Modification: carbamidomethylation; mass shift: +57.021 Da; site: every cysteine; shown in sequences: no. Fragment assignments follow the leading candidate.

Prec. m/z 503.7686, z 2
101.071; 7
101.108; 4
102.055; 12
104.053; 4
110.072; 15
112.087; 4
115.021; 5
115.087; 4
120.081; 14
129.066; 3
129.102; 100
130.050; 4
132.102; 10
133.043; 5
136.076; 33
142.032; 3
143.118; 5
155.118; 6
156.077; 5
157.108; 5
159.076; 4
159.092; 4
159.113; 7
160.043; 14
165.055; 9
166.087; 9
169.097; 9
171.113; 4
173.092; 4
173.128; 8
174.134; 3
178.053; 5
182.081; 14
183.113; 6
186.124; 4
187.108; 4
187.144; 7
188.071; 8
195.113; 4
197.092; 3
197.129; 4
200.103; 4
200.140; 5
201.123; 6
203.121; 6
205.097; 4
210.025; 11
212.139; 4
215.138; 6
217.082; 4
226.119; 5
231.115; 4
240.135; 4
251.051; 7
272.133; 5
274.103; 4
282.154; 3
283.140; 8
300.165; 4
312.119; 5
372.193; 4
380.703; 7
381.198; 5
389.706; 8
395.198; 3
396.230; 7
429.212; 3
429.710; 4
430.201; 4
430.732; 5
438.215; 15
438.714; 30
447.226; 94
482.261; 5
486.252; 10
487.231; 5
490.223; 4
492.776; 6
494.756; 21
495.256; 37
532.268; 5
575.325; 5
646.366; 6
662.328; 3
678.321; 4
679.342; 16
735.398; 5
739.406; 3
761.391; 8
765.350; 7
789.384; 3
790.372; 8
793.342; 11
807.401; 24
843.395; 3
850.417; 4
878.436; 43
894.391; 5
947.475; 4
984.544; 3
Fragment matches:
mz,ion
101.071,immonium Q
101.108,a1
102.055,immonium E
112.087,immonium R-NH3
120.081,immonium F
132.102,y1
183.113,b2-NH3
200.140,b2
372.193,b6-NH3++
380.703,b6++
395.198,y6-H2O++
429.212,b7-H2O++
429.710,b7-NH3++
438.215,b7++
494.756,precursor-H2O++
495.256,precursor-NH3++
532.268,y4
679.342,y5
789.384,y6-H2O
790.372,y6-NH3
807.401,y6
878.436,y7
Ranked matches:
- KAQFERDL (confidence 99%)
Theoretical neutral mass: 1005.5243 Da | Mass error: -1.7 ppm | Explained intensity: 28% | Bonds covered: 6 of 7 | Termini: one end was not made by the enzyme

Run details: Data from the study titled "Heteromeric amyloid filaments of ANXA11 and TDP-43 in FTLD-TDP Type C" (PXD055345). This one is from Homo sapiens. Recorded for this sample: material: prefrontal cortex, sarkosyl-insoluble filament extract; clinical group: FTLD-TDP type C; extract: sarkosyl-insoluble, chymotrypsin digest; fraction: 1. The digest was prepared with chymotrypsin. Peptides were fragmented with HCD and the spectra were recorded on Q Exactive Plus.